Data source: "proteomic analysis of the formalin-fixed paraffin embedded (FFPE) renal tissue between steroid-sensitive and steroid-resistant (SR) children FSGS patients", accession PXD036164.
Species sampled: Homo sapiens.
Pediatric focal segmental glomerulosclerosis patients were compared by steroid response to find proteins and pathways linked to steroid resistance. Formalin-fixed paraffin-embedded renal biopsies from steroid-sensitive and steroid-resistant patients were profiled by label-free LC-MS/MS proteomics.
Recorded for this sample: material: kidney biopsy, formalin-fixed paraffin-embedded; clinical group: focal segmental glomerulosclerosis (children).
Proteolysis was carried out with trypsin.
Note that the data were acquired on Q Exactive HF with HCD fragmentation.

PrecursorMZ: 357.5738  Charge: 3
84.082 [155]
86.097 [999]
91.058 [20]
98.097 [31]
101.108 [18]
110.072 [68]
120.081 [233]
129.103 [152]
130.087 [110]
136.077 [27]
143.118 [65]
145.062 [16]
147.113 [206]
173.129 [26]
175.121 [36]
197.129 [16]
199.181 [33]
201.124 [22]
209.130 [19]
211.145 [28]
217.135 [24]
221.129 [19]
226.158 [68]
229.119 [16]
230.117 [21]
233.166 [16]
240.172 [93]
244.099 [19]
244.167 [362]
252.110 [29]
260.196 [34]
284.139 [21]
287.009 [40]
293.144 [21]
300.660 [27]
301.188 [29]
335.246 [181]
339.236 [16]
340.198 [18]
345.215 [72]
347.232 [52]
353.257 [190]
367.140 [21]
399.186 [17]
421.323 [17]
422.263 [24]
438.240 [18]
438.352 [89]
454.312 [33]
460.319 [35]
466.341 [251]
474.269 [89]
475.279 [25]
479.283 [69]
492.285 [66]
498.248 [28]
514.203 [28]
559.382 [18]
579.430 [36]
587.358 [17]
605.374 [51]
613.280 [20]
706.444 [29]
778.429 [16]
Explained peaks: y1 +K (147.113) | y2 +P (244.167) | y3 +T (345.215) | y4 +F (492.285) | y5 +I (605.374) | b2 +K[Methyl]P (240.172) | b3 +L (353.257) | b4 +I (466.341) | b5 +I (579.430) | y1-H2O (129.103) | y1-NH3 (130.087) | y2-H2O (226.158) | y4-H2O (474.269) | y5-H2O (587.358) | b3-H2O (335.246) | internal PL (211.145) | Imm-K-NH3 (84.082) | Imm-L/I (86.097) | Imm-K (101.108) | Imm-F (120.081)
Possible peptides:
1) K[Methyl]PLIIFTPK: fairly high
PTMs: methylation on K1
Share of listed intensity explained: 73%
Backbone bonds with an ion: 7 of 8
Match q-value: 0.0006
Neutral mass: 1069.700 Da
Residues whose order the peaks leave open: K1-P2